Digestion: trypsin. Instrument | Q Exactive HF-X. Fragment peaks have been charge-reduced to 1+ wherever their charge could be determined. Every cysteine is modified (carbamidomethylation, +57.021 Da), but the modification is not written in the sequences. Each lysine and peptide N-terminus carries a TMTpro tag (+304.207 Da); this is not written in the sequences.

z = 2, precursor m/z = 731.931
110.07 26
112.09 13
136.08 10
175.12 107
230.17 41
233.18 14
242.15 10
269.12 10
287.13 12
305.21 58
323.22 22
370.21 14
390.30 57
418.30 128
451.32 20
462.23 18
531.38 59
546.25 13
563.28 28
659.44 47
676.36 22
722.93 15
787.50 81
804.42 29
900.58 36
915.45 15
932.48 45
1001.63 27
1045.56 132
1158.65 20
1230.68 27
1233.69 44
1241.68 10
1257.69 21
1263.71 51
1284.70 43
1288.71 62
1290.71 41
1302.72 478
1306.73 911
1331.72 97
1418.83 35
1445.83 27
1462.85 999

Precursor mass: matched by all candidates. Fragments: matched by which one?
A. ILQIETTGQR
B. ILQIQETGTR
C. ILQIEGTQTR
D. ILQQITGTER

Option D.

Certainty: 0.99
Marked peaks: 175.12 -> y1 | 462.23 -> y4 | 563.28 -> y5 | 676.36 -> y6 | 804.42 -> y7 | 932.48 -> y8 | 1045.56 -> y9 | 418.30 -> b1 | 531.38 -> b2 | 659.44 -> b3 | 787.50 -> b4 | 900.58 -> b5 | 1001.63 -> b6 | 287.13 -> y2-NH3 | 546.25 -> y5-NH3 | 915.45 -> y8-NH3 | 390.30 -> a1 | 722.93 -> parent-H2O^2 | 1462.85 -> parent | 370.21 -> internal-LQQ | 112.09 -> Imm-R-NH3 | 305.21 -> tag ion